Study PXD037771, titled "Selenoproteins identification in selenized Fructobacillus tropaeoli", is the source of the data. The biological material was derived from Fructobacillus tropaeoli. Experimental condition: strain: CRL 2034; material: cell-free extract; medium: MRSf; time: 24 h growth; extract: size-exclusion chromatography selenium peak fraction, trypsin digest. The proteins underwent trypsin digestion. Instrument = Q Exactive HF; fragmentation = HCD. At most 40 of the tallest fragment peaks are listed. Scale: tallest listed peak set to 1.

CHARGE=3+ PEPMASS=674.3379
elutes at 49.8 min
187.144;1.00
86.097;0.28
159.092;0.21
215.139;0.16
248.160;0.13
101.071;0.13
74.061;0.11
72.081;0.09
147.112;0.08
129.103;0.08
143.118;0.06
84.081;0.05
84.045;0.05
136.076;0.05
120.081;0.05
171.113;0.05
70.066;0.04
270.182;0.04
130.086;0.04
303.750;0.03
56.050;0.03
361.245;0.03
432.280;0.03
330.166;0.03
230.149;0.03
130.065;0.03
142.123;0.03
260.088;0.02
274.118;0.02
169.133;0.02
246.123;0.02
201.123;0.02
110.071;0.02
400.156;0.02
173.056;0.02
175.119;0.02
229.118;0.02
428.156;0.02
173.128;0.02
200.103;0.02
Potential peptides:
#1 TLDGSWSAQYEHTLAITK - 90%
Modifications: none; Formula: C90H137N23O30; Monoisotopic mass: 2019.9902 Da; Intensity explained: 83%; Backbone bonds with an ion: 6 of 17; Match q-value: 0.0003; Source protein: Methionine aminopeptidase (map, A0A3F3GYI9); Position in protein: 227-244; Organism: Fructobacillus tropaeoli
Fragment matches: y_1 at 147.112, y_1 2+ at 74.061, y_2 at 248.160, y_3 at 361.245, y_4 at 432.280, b_2 at 215.139, b_3 at 330.166, y_1-H2O at 129.103, y_1-NH3 at 130.086, y_2-H2O at 230.149, a_2 at 187.144, int DG at 173.056, int AQ at 200.103, int LD-CO at 201.123, int LD at 229.118, int SW-CO at 246.123, int DGS at 260.088, int SW at 274.118, Imm-E-H2O at 84.045, Imm-K-NH3 at 84.081, Imm-L/I at 86.097, Imm-Q at 101.071, Imm-H at 110.071, Imm-Y at 136.076, Imm-W at 159.092